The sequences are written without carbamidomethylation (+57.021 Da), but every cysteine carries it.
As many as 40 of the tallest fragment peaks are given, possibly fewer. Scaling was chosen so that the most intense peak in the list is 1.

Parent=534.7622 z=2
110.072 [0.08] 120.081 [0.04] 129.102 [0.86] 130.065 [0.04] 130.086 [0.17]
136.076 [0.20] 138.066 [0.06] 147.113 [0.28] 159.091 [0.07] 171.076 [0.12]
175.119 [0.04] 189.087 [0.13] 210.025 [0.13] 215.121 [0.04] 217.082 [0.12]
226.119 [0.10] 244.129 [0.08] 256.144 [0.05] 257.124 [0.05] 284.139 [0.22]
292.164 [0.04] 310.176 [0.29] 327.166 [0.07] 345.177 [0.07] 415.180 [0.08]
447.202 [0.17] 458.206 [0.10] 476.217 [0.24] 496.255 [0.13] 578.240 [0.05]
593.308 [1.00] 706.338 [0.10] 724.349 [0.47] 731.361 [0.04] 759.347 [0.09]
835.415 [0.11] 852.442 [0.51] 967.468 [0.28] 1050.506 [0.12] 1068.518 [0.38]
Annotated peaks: y1 (147.113), y2 (310.176), y3 (496.255), y4 (593.308), y5 (724.349), y6 (852.442), y7 (967.468), b2 (217.082), b3 (345.177), b4 (476.217), b6 (759.347), y1-H2O (129.102), y1-NH3 (130.086), y2-H2O (292.164), y6-NH3 (835.415), b3-H2O (327.166), b4-H2O (458.206), a2 (189.087), parent (1068.518), int. DK (244.129), int. PW-CO (256.144), int. PW (284.139), int. MPW (415.180), int. PWY (447.202), int. MPWY (578.240), imm Y (136.076), imm W (159.091)
Peptide call: TDKMPWYK (confident, 99%)
Chemical formula: C50H73N11O13S | Monoisotopic mass: 1067.5110 Da | Share of listed intensity explained: 87% | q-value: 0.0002

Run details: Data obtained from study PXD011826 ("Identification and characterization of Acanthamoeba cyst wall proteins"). Source species: Acanthamoeba castellanii str. Neff. Experimental condition: strain: Neff; material: purified mature cyst walls. The protease here was trypsin.